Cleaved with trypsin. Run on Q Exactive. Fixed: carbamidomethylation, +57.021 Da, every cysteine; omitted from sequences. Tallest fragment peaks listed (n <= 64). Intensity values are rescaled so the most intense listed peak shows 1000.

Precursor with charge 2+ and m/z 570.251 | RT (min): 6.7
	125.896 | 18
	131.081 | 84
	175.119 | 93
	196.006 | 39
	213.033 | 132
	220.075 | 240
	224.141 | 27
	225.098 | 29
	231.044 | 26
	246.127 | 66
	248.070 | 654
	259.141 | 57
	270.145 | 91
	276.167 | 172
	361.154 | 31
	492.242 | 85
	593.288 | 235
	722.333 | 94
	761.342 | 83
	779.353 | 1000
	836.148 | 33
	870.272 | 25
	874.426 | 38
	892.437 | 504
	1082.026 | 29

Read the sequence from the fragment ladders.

The precursor ion at m/z 570.251 carries charge 2+, so its neutral mass is 1138.487 Da.

In the y series, reading runs from the C-terminus and begins at water plus a proton (19.018):
y1 175.119: +156.101 = R
y2 276.167: +101.048 = T
y4 492.242: +216.075 = a gap, perhaps D + T, or E + S
y5 593.288: +101.046 = T
y6 722.333: +129.045 = E
y7 779.353: +57.020 = G
y8 892.437: +113.084 = L/I
Spacing between the final y ion and MH+: 247.06 = a gap, perhaps C(+57.02) + S

The b-ion series, read from the N-terminus, with a start of 1.007 (one proton):
b2 248.070: +247.063 = a gap, perhaps C(+57.02) + S
b3 361.154: +113.084 = L/I

From these steps alone: {247.063}LGET{216.075}TR. Mass does not tell L from I, so L stands for either.

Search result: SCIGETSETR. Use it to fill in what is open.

SC[Carbamidomethyl] accounts for the 247.063 gap (calc. 247.063).
SE accounts for the 216.075 gap (calc. 216.075).
The peptide's calculated mass is 1138.492 Da.

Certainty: very high
Ions assigned: 175.119 y1, 276.167 y2, 492.242 y4, 593.288 y5, 722.333 y6, 779.353 y7, 892.437 y8, 248.070 b2, 361.154 b3, 259.141 y2-NH3, 761.342 y7-H2O, 874.426 y8-H2O, 220.075 a2